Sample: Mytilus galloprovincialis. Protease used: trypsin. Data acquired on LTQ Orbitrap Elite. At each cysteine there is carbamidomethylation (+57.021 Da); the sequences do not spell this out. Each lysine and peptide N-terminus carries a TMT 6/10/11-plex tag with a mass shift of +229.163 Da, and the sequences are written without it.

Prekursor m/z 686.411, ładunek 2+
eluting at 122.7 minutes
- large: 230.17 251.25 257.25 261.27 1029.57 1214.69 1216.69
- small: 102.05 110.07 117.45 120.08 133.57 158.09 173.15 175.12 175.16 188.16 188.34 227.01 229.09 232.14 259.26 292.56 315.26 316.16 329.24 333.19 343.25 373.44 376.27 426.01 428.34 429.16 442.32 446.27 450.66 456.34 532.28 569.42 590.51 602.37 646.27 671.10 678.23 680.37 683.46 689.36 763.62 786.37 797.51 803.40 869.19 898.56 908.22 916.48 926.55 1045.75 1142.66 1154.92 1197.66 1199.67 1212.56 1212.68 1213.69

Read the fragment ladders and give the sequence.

The precursor at m/z 686.411, charge 2+, has a neutral mass of 1370.807 Da.

The y series is read from the C-terminus and starts from water plus a proton (19.018):
y1 175.12: +156.10 = R
y2 232.14: +57.02 = G
y3 333.19: +101.05 = T
y4 446.27: +113.08 = L/I
y6 689.36: +243.09 = a gap that may be D + Q, or E + N, or G + W (this step gives no order)
y7 803.40: +114.04 = N
y8 916.48: +113.08 = L/I
y9 1029.57: +113.09 = L/I
Intact peptide (MH+) less the final y ion: 342.24 = L/I with the terminal +229.16

b series | from N-terminus | start H+ (1.007):
b1 343.25: +342.24 = L/I with the terminal +229.16
b2 456.34: +113.09 = L/I
b3 569.42: +113.08 = L/I
b4 683.46: +114.04 = N
b5 797.51: +114.05 = N
b6 926.55: +129.04 = E

The peptide in the match is LILNNEITGR, at 1370.808 Da by calculation. The masses do not tell L from I, so that choice is not read from the ladders.

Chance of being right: 99%
Interpreted peaks: 175.12 is y1, 232.14 is y2, 333.19 is y3, 446.27 is y4, 689.36 is y6, 803.40 is y7, 916.48 is y8, 1029.57 is y9, 343.25 is b1, 456.34 is b2, 569.42 is b3, 683.46 is b4, 797.51 is b5, 926.55 is b6, 158.09 is y1-NH3, 316.16 is y3-NH3, 786.37 is y7-NH3, 315.26 is a1, 428.34 is a2, 898.56 is a6, 102.05 is Imm-E, 230.17 is tag ion